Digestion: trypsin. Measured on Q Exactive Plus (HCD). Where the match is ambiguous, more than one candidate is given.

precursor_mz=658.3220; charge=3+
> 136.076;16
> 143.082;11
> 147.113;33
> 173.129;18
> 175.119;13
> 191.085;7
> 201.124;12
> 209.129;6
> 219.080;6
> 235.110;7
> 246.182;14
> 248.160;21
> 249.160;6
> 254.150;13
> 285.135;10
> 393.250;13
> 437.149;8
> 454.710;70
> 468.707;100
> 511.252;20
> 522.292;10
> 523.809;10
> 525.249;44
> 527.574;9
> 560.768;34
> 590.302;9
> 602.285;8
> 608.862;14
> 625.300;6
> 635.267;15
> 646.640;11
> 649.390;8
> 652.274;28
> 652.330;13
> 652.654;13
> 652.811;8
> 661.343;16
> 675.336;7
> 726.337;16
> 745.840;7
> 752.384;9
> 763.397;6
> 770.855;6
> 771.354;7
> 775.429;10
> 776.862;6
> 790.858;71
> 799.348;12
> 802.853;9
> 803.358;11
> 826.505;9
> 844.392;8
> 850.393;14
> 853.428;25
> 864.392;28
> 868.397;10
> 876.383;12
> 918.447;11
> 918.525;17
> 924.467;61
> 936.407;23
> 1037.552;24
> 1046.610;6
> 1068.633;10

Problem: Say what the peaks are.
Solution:
147.113 → y1 +K
246.182 → y2 +V
393.250 → y3 +F
522.292 → y4 +E
752.384 → y6 +TE
853.428 → y7 +T
924.467 → y8 +A
1037.552 → y9 +I
661.343 → y11(2+) +FH
918.447 → y15(2+)
652.274 → b5
799.348 → b6 +F
936.407 → b7 +H
468.707 → b7(2+)
525.249 → b8(2+) +I
560.768 → b9(2+) +A
726.337 → b12(2+) +TTE
790.858 → b13(2+) +E
864.392 → b14(2+) +F
602.285 → b10-18(2+)
652.811 → b11-18(2+)
771.354 → a6
285.135 → FH internal

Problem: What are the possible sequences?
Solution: HQDRDFHIATTEEFVK (99%)